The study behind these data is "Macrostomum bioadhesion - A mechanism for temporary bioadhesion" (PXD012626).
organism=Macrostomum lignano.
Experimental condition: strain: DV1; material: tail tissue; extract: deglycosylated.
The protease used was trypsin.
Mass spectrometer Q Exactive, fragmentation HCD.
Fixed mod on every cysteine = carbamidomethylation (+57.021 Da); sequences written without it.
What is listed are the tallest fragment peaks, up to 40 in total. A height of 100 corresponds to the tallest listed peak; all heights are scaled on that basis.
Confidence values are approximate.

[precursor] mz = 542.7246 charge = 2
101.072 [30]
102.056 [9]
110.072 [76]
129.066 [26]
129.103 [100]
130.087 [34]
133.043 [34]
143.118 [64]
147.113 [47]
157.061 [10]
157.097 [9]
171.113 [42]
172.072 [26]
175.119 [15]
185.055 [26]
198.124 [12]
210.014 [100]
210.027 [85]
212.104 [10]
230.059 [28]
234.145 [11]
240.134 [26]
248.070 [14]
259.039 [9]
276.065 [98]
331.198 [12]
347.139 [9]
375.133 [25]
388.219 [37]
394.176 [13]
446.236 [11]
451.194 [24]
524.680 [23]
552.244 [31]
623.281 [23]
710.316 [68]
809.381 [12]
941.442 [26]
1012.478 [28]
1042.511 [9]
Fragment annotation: 129.103 is y1-H2O | 130.087 is y1-NH3 | 133.043 is a1 | 147.113 is y1 | 234.145 is y2 | 248.070 is a2 | 276.065 is b2 | 347.139 is a3 | 375.133 is b3 | 394.176 is y3 | 552.244 is y5 | 623.281 is y6 | 710.316 is y7 | 809.381 is y8
Assignment: CDVSAGTCSK
Reliability: 0.99
Close rivals: none in contention
Mods: only the fixed ones
Molecular formula: C40H69N13O18S2
Calculated mass: 1083.4325 Da
Error: +2.0 ppm
Share of listed intensity explained: 40%
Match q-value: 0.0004